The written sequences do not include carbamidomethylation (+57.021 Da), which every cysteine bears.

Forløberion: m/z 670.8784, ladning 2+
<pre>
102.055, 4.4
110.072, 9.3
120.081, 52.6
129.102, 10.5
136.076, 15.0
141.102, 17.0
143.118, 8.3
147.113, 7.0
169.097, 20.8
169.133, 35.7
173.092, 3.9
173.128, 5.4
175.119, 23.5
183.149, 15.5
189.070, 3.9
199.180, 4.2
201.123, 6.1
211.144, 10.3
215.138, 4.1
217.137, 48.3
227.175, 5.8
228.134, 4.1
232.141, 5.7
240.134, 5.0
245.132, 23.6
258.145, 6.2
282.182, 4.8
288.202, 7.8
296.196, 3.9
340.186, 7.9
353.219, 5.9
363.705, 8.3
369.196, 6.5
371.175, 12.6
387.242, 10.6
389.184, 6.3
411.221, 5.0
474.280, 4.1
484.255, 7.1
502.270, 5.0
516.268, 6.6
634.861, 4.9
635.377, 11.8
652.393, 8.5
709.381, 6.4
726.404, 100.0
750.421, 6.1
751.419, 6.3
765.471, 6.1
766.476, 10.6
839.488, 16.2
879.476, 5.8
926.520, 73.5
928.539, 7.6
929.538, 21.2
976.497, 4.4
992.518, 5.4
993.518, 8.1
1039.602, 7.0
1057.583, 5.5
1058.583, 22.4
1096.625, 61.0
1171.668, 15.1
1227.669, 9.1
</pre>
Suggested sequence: IMGISLPLFHGR 0.99
Elemental formula: C62H101N17O14S | Calculated mass: 1339.7435 Da | Precursor mass error: -0.9 ppm | Matched intensity: 60% | Bonds covered: 10 of 11 | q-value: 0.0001 | Protein: 2-acylglycerol O-acyltransferase 2 (Mogat2, Q80W94) | Protein positions: 253-264 | Taxon: Mus musculus | Measured neutral mass: 1339.742 Da | Order taken from the database: P7-L8
Assignments: 110.07 imm. H, 120.08 imm. F, 173.13 internal-IS-CO, 175.12 y1, 183.15 internal-LP-CO, 189.07 internal-MG, 201.12 internal-IS, 211.14 internal-LP, 217.14 a2, 232.14 y2, 240.13 internal-GIS-H2O, 245.13 b2, 258.15 internal-GIS, 363.71 y6++, 369.20 y3, 389.18 internal-MGIS, 484.26 b5-H2O, 502.27 b5, 516.27 y4, 709.38 y6-NH3, 726.40 y6, 839.49 y7, 926.52 y8, 1039.60 y9, 1096.63 y10, 1227.67 y11

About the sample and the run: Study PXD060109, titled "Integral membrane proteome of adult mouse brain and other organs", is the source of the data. Sample source (organism): Mus musculus. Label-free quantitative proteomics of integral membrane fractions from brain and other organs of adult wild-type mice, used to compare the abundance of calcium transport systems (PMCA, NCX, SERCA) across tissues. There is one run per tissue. Sample conditions: genotype: wild type; material: intestine; extract: integral membrane fraction (carbonate-extracted); time: adult. The protein sample was treated with trypsin for digestion.